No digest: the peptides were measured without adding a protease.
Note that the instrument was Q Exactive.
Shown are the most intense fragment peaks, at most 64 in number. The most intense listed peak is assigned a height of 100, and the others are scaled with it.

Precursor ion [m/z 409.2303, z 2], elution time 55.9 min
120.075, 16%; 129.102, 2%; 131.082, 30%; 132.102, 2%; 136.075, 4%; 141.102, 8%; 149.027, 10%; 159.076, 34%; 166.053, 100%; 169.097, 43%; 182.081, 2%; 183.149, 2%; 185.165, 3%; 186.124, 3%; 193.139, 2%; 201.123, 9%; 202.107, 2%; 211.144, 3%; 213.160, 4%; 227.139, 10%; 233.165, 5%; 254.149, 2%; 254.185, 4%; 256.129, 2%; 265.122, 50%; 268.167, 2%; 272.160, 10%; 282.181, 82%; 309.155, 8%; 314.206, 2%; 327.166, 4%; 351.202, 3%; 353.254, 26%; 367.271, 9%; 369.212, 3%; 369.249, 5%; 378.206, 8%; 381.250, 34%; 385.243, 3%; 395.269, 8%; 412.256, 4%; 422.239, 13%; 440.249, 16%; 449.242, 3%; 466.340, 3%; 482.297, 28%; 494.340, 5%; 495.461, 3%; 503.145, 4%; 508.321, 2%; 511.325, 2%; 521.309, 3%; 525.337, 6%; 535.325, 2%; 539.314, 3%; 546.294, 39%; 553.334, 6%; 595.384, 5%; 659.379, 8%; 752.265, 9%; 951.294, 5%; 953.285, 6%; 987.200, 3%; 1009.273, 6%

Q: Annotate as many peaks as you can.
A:
166.053	y1+
265.122	y2+
378.206	y3+
449.242	y4+
546.294	y5+
659.379	y6+
159.076	b2+
272.160	b3+
369.212	b4+
440.249	b5+
553.334	b6+
201.123	y2-CH4SO+
314.206	y3-CH4SO+
385.243	y4-CH4SO+
482.297	y5-CH4SO+
595.384	y6-CH4SO+
254.149	b3-H2O+
351.202	b4-H2O+
422.239	b5-H2O+
535.325	b6-H2O+
131.082	a2+
412.256	a5+
525.337	a6+
141.102	int. PA-CO
169.097	int. PA
183.149	int. LP-CO
185.165	int. LV-CO
211.144	int. LP
213.160	int. LV
282.181	int. ALP
381.250	int. PALV

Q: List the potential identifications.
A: SALPALVM[+15.9949]
Estimated probability: 99%
Alternatives: none found

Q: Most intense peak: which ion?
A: For m/z 166.053, the assignment is y1+: the last residue (M), charge 1+.